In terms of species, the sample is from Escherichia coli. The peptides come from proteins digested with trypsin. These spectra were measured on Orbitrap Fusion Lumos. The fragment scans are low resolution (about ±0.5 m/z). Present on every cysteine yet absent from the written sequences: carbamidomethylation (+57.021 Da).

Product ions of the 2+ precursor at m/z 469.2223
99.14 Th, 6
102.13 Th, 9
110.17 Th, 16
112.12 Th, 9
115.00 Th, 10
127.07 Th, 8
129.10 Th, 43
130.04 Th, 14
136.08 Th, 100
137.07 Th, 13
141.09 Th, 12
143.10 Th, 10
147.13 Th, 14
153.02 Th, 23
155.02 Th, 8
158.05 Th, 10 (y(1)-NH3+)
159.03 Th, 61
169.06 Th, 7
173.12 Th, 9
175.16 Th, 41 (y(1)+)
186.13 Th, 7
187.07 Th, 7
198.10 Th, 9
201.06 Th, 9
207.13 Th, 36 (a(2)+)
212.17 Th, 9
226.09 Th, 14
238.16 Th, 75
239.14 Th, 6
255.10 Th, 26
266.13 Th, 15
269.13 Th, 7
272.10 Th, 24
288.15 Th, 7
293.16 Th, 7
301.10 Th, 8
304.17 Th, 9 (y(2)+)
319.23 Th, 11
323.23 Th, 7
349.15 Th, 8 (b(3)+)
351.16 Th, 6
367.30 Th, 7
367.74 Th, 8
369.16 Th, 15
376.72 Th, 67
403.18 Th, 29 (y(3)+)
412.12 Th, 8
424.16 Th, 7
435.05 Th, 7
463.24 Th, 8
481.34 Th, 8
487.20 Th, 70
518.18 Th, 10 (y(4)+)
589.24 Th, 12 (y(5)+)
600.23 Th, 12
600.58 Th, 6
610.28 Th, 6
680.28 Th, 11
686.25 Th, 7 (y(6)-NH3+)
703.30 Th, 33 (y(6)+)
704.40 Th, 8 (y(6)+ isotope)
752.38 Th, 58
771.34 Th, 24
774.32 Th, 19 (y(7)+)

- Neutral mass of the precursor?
  (m/z − 1.00728) × 2 = 936.430 Da.

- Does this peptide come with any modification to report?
  None.

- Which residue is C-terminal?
  Arginine, R.

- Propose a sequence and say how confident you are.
  1) YANADVER (confidence 0.99)

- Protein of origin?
  Replication-associated recombination protein A (rarA, P0AAZ6), residues 73 to 80.

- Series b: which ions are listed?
  b3.